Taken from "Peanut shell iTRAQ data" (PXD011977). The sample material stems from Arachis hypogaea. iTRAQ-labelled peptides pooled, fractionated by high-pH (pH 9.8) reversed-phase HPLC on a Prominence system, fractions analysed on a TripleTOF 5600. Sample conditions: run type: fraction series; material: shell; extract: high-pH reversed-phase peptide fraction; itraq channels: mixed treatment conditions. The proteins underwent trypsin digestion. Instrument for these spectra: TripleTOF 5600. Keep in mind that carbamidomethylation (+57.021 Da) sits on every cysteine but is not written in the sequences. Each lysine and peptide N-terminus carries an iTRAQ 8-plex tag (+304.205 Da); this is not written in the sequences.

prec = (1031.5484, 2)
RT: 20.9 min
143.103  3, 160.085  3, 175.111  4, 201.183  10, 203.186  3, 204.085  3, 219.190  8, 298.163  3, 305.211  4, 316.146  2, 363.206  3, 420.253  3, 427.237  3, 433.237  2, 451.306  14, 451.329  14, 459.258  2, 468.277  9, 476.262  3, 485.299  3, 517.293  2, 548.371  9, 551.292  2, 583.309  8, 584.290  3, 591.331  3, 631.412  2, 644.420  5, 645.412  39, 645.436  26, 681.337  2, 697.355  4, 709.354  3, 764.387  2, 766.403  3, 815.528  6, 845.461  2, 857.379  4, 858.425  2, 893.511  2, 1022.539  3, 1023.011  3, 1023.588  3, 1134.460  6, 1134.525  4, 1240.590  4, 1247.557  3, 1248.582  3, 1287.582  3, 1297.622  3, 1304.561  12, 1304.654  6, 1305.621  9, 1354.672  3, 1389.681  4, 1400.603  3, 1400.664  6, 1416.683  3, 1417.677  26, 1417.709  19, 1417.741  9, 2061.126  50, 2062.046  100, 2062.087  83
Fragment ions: y2 at 548.37, y3 at 645.41, y5 at 815.53, b1 at 468.28, b2 at 583.31, b3 at 697.36, b4 at 857.38, b7 at 1247.56, b9 at 1417.68, b8-NH3 at 1287.58, b9-NH3 at 1400.66, a9 at 1389.68, precursor-H2O²⁺ at 1022.54, precursor at 2062.09
Putative IDs:
1) YDNCYNLGIPPK	99%
Modifications: only the fixed ones; Precursor mass error: +0.4 ppm; Backbone bonds with an ion: 7 of 11; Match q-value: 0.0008; Order not shown by the fragments: Y5-L7, G8-I9, P11-K12